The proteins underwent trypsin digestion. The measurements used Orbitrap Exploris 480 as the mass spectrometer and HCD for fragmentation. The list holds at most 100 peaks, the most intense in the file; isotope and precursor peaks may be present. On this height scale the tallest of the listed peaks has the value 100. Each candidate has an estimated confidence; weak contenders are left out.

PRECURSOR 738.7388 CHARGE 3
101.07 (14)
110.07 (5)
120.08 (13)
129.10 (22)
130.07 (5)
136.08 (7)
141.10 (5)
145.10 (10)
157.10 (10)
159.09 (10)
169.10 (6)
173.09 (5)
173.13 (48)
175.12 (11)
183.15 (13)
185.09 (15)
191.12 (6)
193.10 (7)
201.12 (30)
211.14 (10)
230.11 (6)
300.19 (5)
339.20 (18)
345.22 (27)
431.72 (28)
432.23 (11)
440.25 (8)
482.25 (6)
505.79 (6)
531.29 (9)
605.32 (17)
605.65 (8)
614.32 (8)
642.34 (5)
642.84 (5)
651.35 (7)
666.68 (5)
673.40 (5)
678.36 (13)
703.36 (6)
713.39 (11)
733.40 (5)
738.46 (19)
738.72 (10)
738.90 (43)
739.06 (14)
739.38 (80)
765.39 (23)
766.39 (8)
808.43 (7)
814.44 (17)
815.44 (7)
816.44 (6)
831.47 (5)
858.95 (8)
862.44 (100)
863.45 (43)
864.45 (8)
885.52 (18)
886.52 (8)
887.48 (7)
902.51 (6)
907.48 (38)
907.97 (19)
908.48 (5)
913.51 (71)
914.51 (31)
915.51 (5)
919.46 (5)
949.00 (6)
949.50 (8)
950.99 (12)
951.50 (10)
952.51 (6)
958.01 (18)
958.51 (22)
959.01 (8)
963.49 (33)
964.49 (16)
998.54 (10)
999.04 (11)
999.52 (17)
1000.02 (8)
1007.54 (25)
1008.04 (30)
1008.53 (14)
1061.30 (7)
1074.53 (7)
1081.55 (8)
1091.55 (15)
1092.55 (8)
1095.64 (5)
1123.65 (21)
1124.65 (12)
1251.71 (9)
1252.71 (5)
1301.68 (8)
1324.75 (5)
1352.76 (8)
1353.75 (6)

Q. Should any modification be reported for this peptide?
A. No, there is none to report.

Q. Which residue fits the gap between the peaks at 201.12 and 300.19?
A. Difference 99.07, in line with valine (V) (residue mass 99.07).

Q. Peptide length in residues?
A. Number of residues: 20.

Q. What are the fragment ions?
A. 101.07 is Q immonium, 120.08 is F immonium, 157.10 is internal PS-CO, 173.13 is a2+, 175.12 is y1+, 183.15 is internal PL-CO, 185.09 is internal PS, 201.12 is b2+, 211.14 is internal PL, 230.11 is internal TQ, 300.19 is b3+, 339.20 is internal PLQ, 345.22 is y3+, 431.72 is y8++, 432.23 is y8++ isotope, 440.25 is internal PLQT, 482.25 is y9++, 505.79 is b9++, 531.29 is y5+, 642.34 is y12-H2O++, 651.35 is y12++, 678.36 is y6+, 765.39 is y7+, 766.39 is y7+ isotope, 814.44 is b7+, 815.44 is b7+ isotope, 862.44 is y8+, 863.45 is y8+ isotope, 864.45 is y8+ 2nd isotope, 885.52 is a8+, 886.52 is a8+ isotope, 907.48 is y16++, 907.97 is y16++ isotope, 908.48 is y16++ 2nd isotope, 913.51 is b8+, 914.51 is b8+ isotope, 915.51 is b8+ 2nd isotope, 949.00 is y17-H2O++, 949.50 is y17-H2O++ isotope, 958.01 is y17++, 958.51 is y17++ isotope, 959.01 is y17++ 2nd isotope, 963.49 is y9+, 964.49 is y9+ isotope, 998.54 is y18-H2O++, 999.04 is y18-H2O++ isotope, 1007.54 is y18++, 1008.04 is y18++ isotope, 1008.53 is y18++ 2nd isotope, 1074.53 is y10-NH3+, 1091.55 is y10+, 1092.55 is y10+ isotope, 1123.65 is b10+, 1124.65 is b10+ isotope, 1251.71 is b11+, 1252.71 is b11+ isotope, 1301.68 is y12+, 1324.75 is a12+, 1352.76 is b12+, 1353.75 is b12+ isotope

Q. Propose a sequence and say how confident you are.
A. SIVTQREVPLQTPSFADGLR
Est. probability: 0.99

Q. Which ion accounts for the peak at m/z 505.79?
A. What appears at m/z 505.79 is b9++, namely the first 9 residues (SIVTQREVP), charge 2+.

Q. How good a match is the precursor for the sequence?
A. Against the calculated m/z of 738.7341, the error is +6.4 ppm.

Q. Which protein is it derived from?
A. Twitching motility protein (Amuc_0166, B2ULW6), residues 172 to 191.